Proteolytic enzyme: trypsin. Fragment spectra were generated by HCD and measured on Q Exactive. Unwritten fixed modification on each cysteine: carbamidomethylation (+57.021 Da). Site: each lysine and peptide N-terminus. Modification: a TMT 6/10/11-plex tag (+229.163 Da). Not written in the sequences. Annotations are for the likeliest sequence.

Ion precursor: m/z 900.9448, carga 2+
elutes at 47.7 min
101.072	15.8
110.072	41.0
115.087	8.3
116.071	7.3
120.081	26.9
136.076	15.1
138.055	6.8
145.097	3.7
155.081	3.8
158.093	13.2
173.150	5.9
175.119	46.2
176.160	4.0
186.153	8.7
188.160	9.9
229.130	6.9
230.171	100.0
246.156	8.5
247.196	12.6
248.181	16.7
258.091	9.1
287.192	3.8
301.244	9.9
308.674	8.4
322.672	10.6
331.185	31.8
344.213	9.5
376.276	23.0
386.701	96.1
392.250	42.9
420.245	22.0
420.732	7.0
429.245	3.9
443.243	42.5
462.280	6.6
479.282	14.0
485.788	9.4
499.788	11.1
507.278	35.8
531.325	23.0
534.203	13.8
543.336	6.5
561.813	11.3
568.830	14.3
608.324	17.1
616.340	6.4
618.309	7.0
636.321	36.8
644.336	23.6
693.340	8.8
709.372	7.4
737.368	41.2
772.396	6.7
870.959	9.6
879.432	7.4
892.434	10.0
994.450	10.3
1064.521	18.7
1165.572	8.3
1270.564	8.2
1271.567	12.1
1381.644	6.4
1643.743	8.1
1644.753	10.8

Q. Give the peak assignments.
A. y(1)+ +R = 175.119, y(2)+ +A = 246.156, y(5)+ +IAT = 531.325, y(9)+ = 1064.521, y(10)+ +T = 1165.572, y(12)+ +SE = 1381.644, b(1)+ +W[Trp->Kynurenin] = 420.245, b(2)+ +S = 507.278, b(3)+ +E = 636.321, b(4)+ +T = 737.368, b(6)+ +PC = 994.450, b(8)+ +FE = 1270.564, y(1)-NH3+ = 158.093, y(2)-NH3+ = 229.130, b(3)-H2O+ = 618.309, a(1)+ = 392.250, a(2)+ = 479.282, a(3)+ = 608.324, a(4)+ = 709.372, prec-NH3++ = 892.434, int(PCFE) = 534.203, imm F = 120.081, intact tag = 230.171, b(8)+ isotope = 1271.567

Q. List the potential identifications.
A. W[Trp->Kynurenin]SETPCFEIATAR (0.90)

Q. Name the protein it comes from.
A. Nebulin (Neb, A0A571BF58), residues 284 to 296; it is shared, with other genes numbering 1.

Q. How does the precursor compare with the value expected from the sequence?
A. +2.0 ppm, based on a calculated m/z of 900.9430.